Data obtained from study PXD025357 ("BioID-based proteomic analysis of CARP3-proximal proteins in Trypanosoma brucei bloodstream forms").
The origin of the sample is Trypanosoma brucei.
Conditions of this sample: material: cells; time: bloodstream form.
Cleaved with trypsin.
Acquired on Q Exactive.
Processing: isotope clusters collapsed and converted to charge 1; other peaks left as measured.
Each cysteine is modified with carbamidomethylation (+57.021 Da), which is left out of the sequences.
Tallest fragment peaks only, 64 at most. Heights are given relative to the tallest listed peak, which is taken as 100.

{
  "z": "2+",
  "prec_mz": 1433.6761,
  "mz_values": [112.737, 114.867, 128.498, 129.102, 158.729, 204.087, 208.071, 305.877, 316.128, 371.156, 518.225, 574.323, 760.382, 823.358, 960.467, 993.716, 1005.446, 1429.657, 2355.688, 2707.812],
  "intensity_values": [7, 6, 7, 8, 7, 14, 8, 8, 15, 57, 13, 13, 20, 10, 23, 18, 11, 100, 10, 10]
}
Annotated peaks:
129.10	y1-H2O
316.13	b2
371.16	internal PTGD
518.23	internal PTGDF
574.32	y5
760.38	y7
960.47	y9
1429.66	y14
Assignment: EWVPTGDFSAFSLPDSAVAEGEGLEQK [low]
Neutral mass: 2865.338 Da